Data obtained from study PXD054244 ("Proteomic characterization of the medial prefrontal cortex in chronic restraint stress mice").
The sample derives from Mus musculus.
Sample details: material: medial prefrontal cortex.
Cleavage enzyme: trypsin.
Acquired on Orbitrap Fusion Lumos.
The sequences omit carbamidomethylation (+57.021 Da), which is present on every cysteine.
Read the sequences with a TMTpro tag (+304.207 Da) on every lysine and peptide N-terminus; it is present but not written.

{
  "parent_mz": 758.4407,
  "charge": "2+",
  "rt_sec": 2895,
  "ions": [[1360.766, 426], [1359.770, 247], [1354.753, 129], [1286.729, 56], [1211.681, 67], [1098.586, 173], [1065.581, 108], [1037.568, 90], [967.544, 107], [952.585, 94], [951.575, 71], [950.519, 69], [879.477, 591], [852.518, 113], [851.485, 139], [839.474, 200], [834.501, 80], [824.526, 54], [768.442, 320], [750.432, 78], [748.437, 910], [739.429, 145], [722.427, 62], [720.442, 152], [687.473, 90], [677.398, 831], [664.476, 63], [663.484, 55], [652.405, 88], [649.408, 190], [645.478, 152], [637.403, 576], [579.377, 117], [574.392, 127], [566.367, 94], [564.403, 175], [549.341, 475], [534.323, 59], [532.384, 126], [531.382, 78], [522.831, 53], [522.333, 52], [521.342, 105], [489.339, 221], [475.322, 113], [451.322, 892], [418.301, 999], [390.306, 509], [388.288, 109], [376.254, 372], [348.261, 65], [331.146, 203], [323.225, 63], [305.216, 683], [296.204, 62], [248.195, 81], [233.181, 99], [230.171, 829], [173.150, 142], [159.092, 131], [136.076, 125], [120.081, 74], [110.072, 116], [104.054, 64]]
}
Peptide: LMQAMWK
Match confidence: firm
Mods: only the fixed ones | Matched intensity: 60% | Organism: Mus musculus | Precursor neutral mass: 1514.867 Da | Residues whose order the peaks leave open: none
Peak annotations: 451.322 y(1), 637.403 y(2), 768.442 y(3), 839.474 y(4), 967.544 y(5), 1098.586 y(6), 418.301 b(1), 549.341 b(2), 677.398 b(3), 748.437 b(4), 879.477 b(5), 750.432 y(3)-H2O, 950.519 y(5)-NH3, 390.306 a(1), 521.342 a(2), 649.408 a(3), 720.442 a(4), 851.485 a(5), 331.146 internal MQA, 104.054 imm. M, 159.092 imm. W, 305.216 cleaved tag